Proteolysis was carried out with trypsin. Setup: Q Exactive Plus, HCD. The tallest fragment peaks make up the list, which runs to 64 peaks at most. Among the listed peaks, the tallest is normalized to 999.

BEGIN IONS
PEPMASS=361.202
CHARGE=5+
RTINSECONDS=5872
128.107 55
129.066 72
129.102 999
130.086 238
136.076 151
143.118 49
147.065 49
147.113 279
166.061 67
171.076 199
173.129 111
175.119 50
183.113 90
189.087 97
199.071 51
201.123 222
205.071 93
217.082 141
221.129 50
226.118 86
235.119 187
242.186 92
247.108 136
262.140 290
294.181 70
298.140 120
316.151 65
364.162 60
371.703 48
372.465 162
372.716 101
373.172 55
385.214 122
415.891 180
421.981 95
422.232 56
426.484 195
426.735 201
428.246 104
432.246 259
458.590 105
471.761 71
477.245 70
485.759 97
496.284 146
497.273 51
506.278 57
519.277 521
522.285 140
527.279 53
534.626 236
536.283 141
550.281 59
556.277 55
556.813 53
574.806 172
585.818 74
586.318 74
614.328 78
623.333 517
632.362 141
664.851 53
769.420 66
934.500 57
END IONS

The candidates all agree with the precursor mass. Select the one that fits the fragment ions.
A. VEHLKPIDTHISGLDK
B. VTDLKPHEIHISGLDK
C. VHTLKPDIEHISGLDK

VTDLKPHEIHISGLDK, listed as B.

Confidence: 99%
Assignments: [(147.113, "y1"), (262.140, "y2"), (432.246, "y4"), (519.277, "y5"), (632.362, "y6"), (769.420, "y7"), (385.214, "y7²⁺"), (506.278, "y9²⁺"), (574.806, "y10²⁺"), (623.333, "y11²⁺"), (415.891, "y11³⁺"), (458.590, "y12³⁺"), (496.284, "y13³⁺"), (534.626, "y14³⁺"), (201.123, "b2"), (316.151, "b3"), (585.818, "b10²⁺"), (129.102, "y1-H2O"), (130.086, "y1-NH3"), (497.273, "y9-H2O²⁺"), (614.328, "y11-H2O²⁺"), (183.113, "b2-H2O"), (298.140, "b3-H2O"), (173.129, "a2"), (189.087, "internal TD-CO"), (199.071, "internal TD-H2O"), (217.082, "internal TD"), (235.119, "internal PH"), (242.186, "internal LK"), (364.162, "internal PHE"), (373.172, "internal SGLD"), (477.245, "internal PHEI"), (586.318, "b10²⁺ 13C")]